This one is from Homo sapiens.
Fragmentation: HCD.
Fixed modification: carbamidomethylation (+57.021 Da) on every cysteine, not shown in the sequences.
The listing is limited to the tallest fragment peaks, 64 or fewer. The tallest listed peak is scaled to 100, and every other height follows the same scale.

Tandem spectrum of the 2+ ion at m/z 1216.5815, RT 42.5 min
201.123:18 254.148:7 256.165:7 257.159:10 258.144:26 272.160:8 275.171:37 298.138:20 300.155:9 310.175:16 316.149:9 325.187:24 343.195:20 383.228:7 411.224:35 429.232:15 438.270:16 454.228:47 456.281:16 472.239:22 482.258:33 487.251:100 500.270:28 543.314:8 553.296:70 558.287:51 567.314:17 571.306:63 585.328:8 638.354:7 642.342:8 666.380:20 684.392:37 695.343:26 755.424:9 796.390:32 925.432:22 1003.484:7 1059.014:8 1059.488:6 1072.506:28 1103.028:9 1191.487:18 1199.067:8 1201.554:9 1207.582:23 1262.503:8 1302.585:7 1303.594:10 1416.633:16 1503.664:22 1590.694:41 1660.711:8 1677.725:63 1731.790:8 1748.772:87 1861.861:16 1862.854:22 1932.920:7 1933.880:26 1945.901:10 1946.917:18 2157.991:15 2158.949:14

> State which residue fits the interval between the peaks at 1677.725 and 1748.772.
The difference is 71.047, which corresponds to alanine (A), residue mass 71.037.

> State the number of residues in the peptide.
23 residues.

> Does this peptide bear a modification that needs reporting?
No reportable modification.

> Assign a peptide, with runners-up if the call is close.
EVSLAAIASSSNTEFETHAPDQK [99%]

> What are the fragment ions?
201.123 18 a2
254.148 7 internal-SLA-H2O
256.165 7 internal-LAA
257.159 10 y2-H2O
258.144 26 y2-NH3
272.160 8 internal-SLA
275.171 37 y2
298.138 20 b3-H2O
300.155 9 unassigned
310.175 16 unassigned
316.149 9 b3
325.187 24 unassigned
343.195 20 internal-SLAA
383.228 7 unassigned
411.224 35 b4-H2O
429.232 15 b4
438.270 16 unassigned
454.228 47 unassigned
456.281 16 unassigned
472.239 22 unassigned
482.258 33 b5-H2O
487.251 100 y4
500.270 28 b5
543.314 8 a6
553.296 70 b6-H2O
558.287 51 y5
567.314 17 unassigned
571.306 63 b6
585.328 8 unassigned
638.354 7 unassigned
642.342 8 unassigned
666.380 20 b7-H2O
684.392 37 b7
695.343 26 y6
755.424 9 b8
796.390 32 y7
925.432 22 y8
1003.484 7 unassigned
1059.014 8 y20++
1059.488 6 unassigned
1072.506 28 y9
1103.028 9 unassigned
1191.487 18 unassigned
1199.067 8 unassigned
1201.554 9 y10
1207.582 23 precursor-H2O++
1262.503 8 unassigned
1302.585 7 y11
1303.594 10 y11 M+1
1416.633 16 y12
1503.664 22 y13
1590.694 41 y14
1660.711 8 y15-NH3
1677.725 63 y15
1731.790 8 unassigned
1748.772 87 y16
1861.861 16 y17
1862.854 22 y17 M+1
1932.920 7 y18
1933.880 26 unassigned
1945.901 10 b19
1946.917 18 b19 M+1
2157.991 15 b21
2158.949 14 unassigned

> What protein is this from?
Partitioning defective 6 homolog beta (PARD6B, Q9BYG5), residues 339 to 361.

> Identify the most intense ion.
Peak m/z 487.251 -> y4: the last 4 residues (PDQK), charge 1+.

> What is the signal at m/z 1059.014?
The peak at m/z 1059.014 is the ion y20++, which here means the last 20 residues (LAAIASSSNTEFETHAPDQK), charge 2+.